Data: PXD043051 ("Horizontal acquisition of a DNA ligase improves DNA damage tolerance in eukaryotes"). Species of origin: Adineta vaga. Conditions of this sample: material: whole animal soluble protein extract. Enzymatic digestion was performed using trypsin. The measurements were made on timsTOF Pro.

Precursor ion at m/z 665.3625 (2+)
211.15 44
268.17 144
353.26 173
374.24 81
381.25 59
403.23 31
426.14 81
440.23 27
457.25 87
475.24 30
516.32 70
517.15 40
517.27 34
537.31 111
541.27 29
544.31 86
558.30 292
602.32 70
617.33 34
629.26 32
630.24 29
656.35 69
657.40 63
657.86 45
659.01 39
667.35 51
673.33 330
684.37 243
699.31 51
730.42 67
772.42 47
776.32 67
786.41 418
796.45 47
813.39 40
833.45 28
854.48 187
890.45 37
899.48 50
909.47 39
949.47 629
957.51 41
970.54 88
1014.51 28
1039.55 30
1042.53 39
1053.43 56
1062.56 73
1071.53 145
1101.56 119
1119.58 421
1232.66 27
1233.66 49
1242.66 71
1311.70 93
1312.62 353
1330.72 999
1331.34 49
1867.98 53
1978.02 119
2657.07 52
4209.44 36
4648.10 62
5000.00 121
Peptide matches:
  PLGIYLDTPQGR: 99%
PTMs: none; Formula: C60H96N16O18; Error: +1.2 ppm; Cleavages seen: 9 of 11; Measured neutral mass: 1328.710 Da
Marked peaks:
211.15 44 b2
268.17 144 b3
353.26 173 a4
374.24 81 n/a
381.25 59 b4
403.23 31 n/a
426.14 81 n/a
440.23 27 y4-NH3
457.25 87 y4
475.24 30 y8²⁺
516.32 70 a5
517.15 40 n/a
517.27 34 n/a
537.31 111 n/a
541.27 29 y5-NH3
544.31 86 b5
558.30 292 y5
602.32 70 n/a
617.33 34 n/a
629.26 32 n/a
630.24 29 n/a
656.35 69 precursor-H2O²⁺
657.40 63 b6
657.86 45 n/a
659.01 39 n/a
667.35 51 n/a
673.33 330 y6
684.37 243 n/a
699.31 51 n/a
730.42 67 n/a
772.42 47 b7
776.32 67 n/a
786.41 418 y7
796.45 47 n/a
813.39 40 n/a
833.45 28 n/a
854.48 187 n/a
890.45 37 n/a
899.48 50 n/a
909.47 39 n/a
949.47 629 y8
957.51 41 n/a
970.54 88 b9
1014.51 28 n/a
1039.55 30 n/a
1042.53 39 n/a
1053.43 56 n/a
1062.56 73 y9
1071.53 145 n/a
1101.56 119 y10-H2O
1119.58 421 y10
1232.66 27 y11
1233.66 49 n/a
1242.66 71 n/a
1311.70 93 n/a
1312.62 353 n/a
1330.72 999 n/a
1331.34 49 n/a
1867.98 53 n/a
1978.02 119 n/a
2657.07 52 n/a
4209.44 36 n/a
4648.10 62 n/a
5000.00 121 n/a